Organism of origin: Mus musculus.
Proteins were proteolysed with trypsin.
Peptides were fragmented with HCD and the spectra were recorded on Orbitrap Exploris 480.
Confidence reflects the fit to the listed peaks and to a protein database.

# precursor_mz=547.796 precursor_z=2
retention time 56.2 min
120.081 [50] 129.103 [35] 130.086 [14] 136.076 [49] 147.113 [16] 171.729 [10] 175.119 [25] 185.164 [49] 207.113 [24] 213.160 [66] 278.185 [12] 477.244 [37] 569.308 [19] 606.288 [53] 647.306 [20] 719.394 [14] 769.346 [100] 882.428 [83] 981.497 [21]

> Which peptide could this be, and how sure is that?
1. LVIYEGGTSR - 0.99

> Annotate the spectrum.
Y immonium at 136.076; y1 at 175.119; a2 at 185.164; b2 at 213.160; y5 at 477.244; y6 at 606.288; y7 at 769.346; y8 at 882.428; y9 at 981.497

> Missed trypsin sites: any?
Missed cleavages: none.

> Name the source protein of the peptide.
Advillin (Avil, O88398), residues 493 to 502.

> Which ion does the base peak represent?
The ion at m/z 769.346 is y7, corresponding to the last 7 residues (YEGGTSR), charge 1+.

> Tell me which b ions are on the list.
b2.